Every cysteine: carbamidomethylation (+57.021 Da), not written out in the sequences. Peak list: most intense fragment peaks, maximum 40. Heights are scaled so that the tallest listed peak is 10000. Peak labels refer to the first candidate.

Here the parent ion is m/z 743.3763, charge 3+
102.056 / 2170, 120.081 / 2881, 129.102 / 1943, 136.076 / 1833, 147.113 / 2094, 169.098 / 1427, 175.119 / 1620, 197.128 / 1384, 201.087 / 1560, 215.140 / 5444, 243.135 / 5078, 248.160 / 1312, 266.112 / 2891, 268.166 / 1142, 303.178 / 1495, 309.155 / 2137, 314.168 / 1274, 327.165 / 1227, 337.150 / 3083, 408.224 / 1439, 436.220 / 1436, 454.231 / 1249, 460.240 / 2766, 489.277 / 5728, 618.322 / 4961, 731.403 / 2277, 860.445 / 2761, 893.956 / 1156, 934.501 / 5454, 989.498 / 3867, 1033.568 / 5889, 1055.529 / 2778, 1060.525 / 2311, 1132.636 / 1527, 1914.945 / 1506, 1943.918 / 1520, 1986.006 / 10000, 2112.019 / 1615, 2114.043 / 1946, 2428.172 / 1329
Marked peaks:
175.119	y1 +R
303.178	y3 +AG
489.277	y5 +SV
618.322	y6 +E
731.403	y7 +L
860.445	y8 +E
989.498	y9 +E
1060.525	y10 +A
1914.945	y17
1986.006	y18 +A
243.135	b2 +LE
314.168	b3 +A
1055.529	b9
215.140	a2
201.087	internal-EA
102.056	imm E
Match: LEAEVQRDNLAEELESVAGR
Confidence: 0.99
Elemental formula: C92H154N28O36
Share of listed intensity explained: 52%
Cleavages seen: 11 of 19
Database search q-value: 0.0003
Taxon: Rattus norvegicus
Observed mass: 2227.107 Da
Order not shown by the fragments: L1-E2, E4-N9, S16-V17, A18-G19

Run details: The sample was prepared from Rattus norvegicus. Sample conditions: material: primary hippocampal neurons, immunoprecipitate; time: 10 days in vitro. Proteins were digested with trypsin. Spectra were acquired on Q Exactive HF-X. Multiply charged fragments may be listed at their singly charged m/z, since the data were charge-deconvoluted.